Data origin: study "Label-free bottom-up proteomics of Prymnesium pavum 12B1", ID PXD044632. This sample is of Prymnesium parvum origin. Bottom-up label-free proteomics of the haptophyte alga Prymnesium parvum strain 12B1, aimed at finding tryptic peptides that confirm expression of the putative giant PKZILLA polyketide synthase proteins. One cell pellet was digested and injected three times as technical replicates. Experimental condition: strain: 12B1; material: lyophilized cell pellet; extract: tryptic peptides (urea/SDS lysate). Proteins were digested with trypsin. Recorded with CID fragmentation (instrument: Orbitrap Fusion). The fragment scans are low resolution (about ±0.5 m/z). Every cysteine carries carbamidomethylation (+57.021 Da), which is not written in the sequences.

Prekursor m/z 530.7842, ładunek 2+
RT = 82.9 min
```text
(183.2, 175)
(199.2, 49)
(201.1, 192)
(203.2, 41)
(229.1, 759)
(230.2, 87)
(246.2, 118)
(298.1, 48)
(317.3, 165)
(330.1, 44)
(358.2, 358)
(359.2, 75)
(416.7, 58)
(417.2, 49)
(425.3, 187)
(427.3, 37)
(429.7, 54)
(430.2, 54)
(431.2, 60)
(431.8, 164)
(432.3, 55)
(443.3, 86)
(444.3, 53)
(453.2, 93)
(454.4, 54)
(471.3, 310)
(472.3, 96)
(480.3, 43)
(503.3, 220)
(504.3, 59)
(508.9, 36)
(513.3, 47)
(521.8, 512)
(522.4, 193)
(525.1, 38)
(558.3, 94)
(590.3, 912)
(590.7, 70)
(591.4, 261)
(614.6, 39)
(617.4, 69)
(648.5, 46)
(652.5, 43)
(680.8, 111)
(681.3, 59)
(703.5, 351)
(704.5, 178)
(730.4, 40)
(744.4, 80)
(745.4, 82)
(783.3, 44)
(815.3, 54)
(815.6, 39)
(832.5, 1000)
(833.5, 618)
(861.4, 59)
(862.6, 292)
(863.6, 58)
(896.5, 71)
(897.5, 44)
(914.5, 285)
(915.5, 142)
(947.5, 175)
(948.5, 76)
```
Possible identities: {"LDELSWAVK": "99%"}
Modified residues: none
Monoisotopic mass: 1059.5601 Da
Precursor mass error: -5.9 ppm
Bonds covered: 8 of 8
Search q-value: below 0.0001
Source protein: Pyruvate phosphate dikinase AMP/ATP-binding domain-containing protein (AB1Y20_016563, A0AB34IA73)
Organism: Prymnesium parvum
Neutral mass: 1059.554 Da
Peak annotations: a2 (201.1); b2 (229.1); y2 (246.2); y3 (317.3); a3 (330.1); b3 (358.2); b3 13C (359.2); a4 (443.3); b4 (471.3); b4 13C (472.3); y4 (503.3); y4 13C (504.3); prec-H2O++ (521.8); b5 (558.3); y5 (590.3); y6 (703.5); y6 13C (704.5); b6 (744.4); y7 (832.5); y7 13C (833.5); b8-H2O (896.5); b8-H2O 13C (897.5); b8 (914.5); b8 13C (915.5); y8 (947.5); y8 13C (948.5)